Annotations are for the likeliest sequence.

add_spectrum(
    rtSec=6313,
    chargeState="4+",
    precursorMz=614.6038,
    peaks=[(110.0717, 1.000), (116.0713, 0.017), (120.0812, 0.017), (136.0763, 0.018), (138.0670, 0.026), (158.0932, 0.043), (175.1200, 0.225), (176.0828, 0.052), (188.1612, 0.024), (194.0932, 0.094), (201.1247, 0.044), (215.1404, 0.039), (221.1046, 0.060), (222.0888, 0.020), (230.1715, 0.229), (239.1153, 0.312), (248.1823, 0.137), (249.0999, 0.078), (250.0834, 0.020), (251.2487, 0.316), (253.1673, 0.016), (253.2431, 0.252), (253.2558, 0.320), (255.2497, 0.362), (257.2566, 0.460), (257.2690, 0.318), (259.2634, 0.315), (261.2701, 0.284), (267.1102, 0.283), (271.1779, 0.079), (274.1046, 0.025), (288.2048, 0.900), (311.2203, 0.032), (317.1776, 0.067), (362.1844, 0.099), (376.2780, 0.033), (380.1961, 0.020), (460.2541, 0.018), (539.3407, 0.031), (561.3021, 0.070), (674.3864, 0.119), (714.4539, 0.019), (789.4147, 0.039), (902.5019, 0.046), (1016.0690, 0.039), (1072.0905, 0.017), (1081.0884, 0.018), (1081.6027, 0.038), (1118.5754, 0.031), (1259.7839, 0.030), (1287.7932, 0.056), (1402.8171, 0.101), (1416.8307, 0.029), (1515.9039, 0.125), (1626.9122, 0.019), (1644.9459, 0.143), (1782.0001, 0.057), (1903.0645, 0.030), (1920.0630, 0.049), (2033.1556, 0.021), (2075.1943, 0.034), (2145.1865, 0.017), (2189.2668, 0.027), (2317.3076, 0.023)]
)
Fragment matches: y1 at 175.1200, y2 at 288.2048, y4 at 460.2541, y5 at 561.3021, y6 at 674.3864, y7 at 789.4147, y8 at 902.5019, y10 at 1118.5754, y15 at 2189.2668, b2 at 267.1102, b3 at 380.1961, b11 at 1782.0001, y1-NH3 at 158.0932, y2-NH3 at 271.1779, b2-H2O at 249.0999, b3-H2O at 362.1844, a2 at 239.1153, internal-IT at 215.1404, internal-TGD at 274.1046, internal-LGWK[TMT6plex] at 714.4539, immonium H at 110.0717, intact tag at 230.1715
Candidate peptides: {"HELGWK[TMT6plex]K[TMT6plex]SELDITGDIR": 0.99}
Mods: a TMT 6/10/11-plex tag on K6 and a TMT 6/10/11-plex tag on K7 | Molecular formula: C104[13C]8H181N27[15N]2O32 | Calculated monoisotopic mass: 2454.3637 Da | Precursor error: +9.1 ppm | Share of listed intensity explained: 48% | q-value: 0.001 | From protein: Vitellogenin domain-containing protein (MGAL_10B076141, A0A8B6HLJ4) | Organism: Mytilus galloprovincialis | Measured neutral mass: 2454.386 Da | Residues whose order the peaks leave open: H1-E2, G4-K7, S8-E9, G14-D15

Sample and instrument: The biological source of the sample is Mytilus galloprovincialis. Sample details: material: oocytes; multiplexed conditions: seawater control, DMSO 1.5 M, ethylene glycol 1.5 M, each cryoprotectant with flash freezing or monitored slow freezing; fraction: 8. The proteins were cleaved with trypsin. MS used: LTQ Orbitrap Elite.